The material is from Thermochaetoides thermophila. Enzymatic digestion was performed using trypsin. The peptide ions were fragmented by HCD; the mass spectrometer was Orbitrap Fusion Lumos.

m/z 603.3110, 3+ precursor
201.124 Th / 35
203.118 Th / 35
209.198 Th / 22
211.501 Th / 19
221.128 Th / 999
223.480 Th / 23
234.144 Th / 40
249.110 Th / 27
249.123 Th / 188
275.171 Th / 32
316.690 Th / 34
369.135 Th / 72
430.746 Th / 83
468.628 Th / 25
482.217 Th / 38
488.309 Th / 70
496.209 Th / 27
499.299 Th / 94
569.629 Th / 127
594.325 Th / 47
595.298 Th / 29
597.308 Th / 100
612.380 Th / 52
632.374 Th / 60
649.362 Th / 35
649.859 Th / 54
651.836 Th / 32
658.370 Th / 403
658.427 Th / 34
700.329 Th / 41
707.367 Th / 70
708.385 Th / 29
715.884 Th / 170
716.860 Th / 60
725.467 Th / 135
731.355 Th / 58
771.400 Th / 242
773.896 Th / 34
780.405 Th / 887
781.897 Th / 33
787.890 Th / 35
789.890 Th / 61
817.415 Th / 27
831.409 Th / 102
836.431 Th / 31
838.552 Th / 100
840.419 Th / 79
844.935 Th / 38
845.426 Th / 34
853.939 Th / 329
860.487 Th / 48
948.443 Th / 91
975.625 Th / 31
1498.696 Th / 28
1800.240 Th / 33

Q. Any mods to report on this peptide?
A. Nope.

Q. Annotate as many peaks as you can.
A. y2 (234.14) | y5 (632.37) | y5^2 (316.69) | y7 (860.49) | y7^2 (430.75) | y11^2 (658.37) | y12^2 (715.88) | y13^2 (780.41) | y14^2 (853.94) | y14^3 (569.63) | b2 (249.12) | b8 (948.44) | b12^2 (731.36) | b13^2 (787.89) | b14^2 (831.41) | y11-18^2 (649.36) | y11-17^2 (649.86) | y12-17^2 (707.37) | y13-18^2 (771.40) | y14-18^2 (844.94) | y14-17^2 (845.43) | a2 (221.13) | p-18^3 (597.31) | internal IS (201.12)

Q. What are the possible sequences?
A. TFEDLRADIDREISK - 99%